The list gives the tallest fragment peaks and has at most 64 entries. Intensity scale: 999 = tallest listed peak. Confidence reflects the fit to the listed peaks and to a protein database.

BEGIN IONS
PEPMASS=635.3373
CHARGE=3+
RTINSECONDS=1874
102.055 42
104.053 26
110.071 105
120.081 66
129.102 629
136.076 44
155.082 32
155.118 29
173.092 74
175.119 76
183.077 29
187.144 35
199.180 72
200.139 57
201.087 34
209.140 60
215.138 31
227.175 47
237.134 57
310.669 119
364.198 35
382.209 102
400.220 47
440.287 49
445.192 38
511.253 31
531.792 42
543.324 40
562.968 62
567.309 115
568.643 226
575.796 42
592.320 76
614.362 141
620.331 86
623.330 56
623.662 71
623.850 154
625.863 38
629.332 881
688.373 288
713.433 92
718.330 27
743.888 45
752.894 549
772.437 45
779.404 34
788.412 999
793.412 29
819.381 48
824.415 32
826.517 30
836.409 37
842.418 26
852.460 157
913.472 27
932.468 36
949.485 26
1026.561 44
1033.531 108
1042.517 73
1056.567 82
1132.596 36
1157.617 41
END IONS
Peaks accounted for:
788.412 y14++
629.332 precursor-H2O+++
752.894 y13++
688.373 y12++
568.643 y15+++
852.460 y15++
623.850 y11++
310.669 y5++
567.309 y10++
382.209 b4-H2O
620.331 y5
592.320 y16+++
175.119 y1
173.092 a2
199.180 int. LL-CO
200.139 int. AK
819.381 y7-NH3
227.175 int. LL
400.220 b4
102.055 a1
531.792 y9++
836.409 y7
932.468 y8-NH3
187.144 int. LT-CO
779.404 y14-H2O++
201.087 b2
824.415 b8-H2O
511.253 b5-H2O
215.138 int. LT
183.077 b2-H2O
718.330 y6-NH3
949.485 y8
104.053 M immonium
Best match: EAKAEEIALLTDMASRR - near certain, 99%
PTMs: none; Molecular formula: C79H138N24O28S; Matched intensity: 67%; Cleavages seen: 12 of 16; Protein match: indole-3-glycerol-phosphate synthase (Amuc_1533, B2ULG7); Protein's organism: Akkermansia muciniphila; Observed mass: 1902.990 Da; Order not shown by the fragments: T11-D12, M13-R16

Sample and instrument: Biological source: Akkermansia muciniphila ATCC BAA-835. Sample details: strain: MucT (ATCC BAA-835); material: cells; medium: basal medium; treatment: vehicle control; time: 21 h. Enzyme: trypsin. Acquisition: HCD on Orbitrap Exploris 480.